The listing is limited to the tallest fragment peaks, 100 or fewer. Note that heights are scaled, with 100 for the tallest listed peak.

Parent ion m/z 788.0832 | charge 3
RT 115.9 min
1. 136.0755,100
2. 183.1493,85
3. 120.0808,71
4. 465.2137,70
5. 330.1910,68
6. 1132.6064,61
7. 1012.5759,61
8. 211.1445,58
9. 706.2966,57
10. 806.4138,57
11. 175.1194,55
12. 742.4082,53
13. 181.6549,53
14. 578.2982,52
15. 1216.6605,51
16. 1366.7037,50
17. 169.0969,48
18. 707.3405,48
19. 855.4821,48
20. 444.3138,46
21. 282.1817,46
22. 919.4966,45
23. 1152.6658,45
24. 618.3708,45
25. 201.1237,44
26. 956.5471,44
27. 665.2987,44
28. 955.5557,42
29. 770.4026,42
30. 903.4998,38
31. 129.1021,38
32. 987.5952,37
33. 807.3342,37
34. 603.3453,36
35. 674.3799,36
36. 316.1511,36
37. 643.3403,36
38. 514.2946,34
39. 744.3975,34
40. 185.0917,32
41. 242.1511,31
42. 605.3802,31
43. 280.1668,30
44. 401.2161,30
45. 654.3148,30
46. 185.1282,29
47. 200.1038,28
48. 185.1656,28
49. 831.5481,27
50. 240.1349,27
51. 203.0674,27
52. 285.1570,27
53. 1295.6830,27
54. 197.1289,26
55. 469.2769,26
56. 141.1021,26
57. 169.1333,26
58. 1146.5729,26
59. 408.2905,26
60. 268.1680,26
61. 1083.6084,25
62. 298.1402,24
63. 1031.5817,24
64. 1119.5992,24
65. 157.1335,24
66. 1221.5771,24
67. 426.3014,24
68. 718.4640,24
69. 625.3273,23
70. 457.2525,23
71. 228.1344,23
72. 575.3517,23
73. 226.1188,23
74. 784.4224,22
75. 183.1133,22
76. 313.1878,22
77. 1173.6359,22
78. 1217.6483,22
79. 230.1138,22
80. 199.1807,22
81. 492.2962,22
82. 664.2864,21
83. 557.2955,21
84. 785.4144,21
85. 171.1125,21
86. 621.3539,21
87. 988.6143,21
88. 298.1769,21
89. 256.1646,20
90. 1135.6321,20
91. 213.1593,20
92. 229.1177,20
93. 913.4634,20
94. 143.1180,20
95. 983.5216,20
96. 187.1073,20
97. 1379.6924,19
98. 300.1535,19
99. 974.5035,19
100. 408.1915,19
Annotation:
mz,ion
408.1915,y3 +NM[Oxidation]K
465.2137,y4 +G
578.2982,y5 +L
707.3405,y6 +E
806.4138,y7 +V
919.4966,y8 +L
1119.5992,y10 +SI
1216.6605,y11 +P
203.0674,b2 +SD
316.1511,b3 +L
557.2955,b6 +AGL
784.4224,b8 +NL
983.5216,b10 +AQ
1146.5729,b11 +Y
129.1021,y1-H2O
401.2161,y4-CH4SO
643.3403,y6-CH4SO
742.4082,y7-CH4SO
1152.6658,y11-CH4SO
298.1402,b3-H2O
654.3148,b7-NH3
136.0755,imm Y
Likeliest peptide: SDLAGLNLAQYPSILVELGNM[Oxidation]K
Chance of being right: 99%
PTMs: oxidation on M21; Monoisotopic mass: 2361.2250 Da; Mass error: +1.2 ppm; Intensity explained: 26%; Cleavages seen: 13 of 21; Protein match: N-acetylmuramoyl-L-alanine amidase Rv3717 (Rv3717, I6Y4D2); Precursor neutral mass: 2361.228 Da

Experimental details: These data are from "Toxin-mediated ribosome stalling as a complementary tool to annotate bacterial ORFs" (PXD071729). The sample is from Mycobacterium tuberculosis H37Rv. Digestion enzyme: trypsin. Analysis was carried out on Orbitrap Eclipse.